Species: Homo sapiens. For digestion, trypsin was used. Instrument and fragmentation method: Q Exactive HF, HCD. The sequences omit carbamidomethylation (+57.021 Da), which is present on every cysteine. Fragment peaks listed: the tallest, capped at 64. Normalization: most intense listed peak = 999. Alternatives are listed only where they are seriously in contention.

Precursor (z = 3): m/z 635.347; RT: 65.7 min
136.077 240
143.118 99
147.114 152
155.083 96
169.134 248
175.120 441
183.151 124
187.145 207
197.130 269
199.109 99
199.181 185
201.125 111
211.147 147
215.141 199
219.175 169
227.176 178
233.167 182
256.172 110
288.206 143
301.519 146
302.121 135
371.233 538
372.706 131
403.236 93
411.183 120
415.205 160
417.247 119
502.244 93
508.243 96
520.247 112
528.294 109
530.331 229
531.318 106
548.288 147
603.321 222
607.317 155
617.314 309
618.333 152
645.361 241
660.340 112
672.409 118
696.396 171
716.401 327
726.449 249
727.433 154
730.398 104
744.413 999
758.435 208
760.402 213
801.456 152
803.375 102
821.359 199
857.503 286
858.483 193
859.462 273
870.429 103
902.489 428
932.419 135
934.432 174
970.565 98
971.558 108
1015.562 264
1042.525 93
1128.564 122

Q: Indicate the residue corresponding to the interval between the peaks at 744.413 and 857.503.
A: The gap comes to 113.090. The residue that fits is leucine or isoleucine (L/I), residue mass 113.084.

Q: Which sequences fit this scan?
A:
  ITM[Oxidation]SAPGM[Oxidation]ILLPVIMER 0.98

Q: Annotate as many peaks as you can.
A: 744.413 [y6], 175.120 [y1], 857.503 [y7], 197.130 [b2-H2O], 187.145 [a2], 215.141 [b2], 821.359 [b8], 934.432 [b9], 415.205 [PGM[Oxidation]I internal], 548.288 [y4], 302.121 [PGM[Oxidation] internal], 372.706 [y6²⁺], 520.247 [b5], 970.565 [y8], 502.244 [b5-H2O]

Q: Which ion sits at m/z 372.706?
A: m/z: 372.706 | Ion: y6²⁺ | Description: the last 6 residues (PVIMER), charge 2+

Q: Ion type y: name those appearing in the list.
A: y1, y4, y6, y7 and y8.

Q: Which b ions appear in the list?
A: b2, b5, b8 and b9.

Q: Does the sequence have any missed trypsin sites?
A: Zero.